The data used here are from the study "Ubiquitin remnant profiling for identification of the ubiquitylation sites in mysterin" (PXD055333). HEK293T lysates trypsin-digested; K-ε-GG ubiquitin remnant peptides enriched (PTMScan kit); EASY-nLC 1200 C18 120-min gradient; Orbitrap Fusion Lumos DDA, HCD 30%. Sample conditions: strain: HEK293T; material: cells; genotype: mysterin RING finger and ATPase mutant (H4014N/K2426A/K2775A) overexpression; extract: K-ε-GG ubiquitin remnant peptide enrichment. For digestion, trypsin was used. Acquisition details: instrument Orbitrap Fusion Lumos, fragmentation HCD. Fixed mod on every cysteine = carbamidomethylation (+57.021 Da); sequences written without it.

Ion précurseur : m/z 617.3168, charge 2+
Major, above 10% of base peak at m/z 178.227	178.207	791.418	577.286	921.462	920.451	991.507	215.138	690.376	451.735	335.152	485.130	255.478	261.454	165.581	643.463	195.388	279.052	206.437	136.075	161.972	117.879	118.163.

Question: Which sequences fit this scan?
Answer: ELAETIK(gg)CR
Match confidence: near certain
Runners-up: -

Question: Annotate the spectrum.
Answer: 791.418 [y5], 577.286 [y3], 921.462 [y6 13C], 920.451 [y6], 991.507 [y7], 215.138 [a2], 690.376 [y4], 451.735 [y6-H2O^2], 335.152 [y2]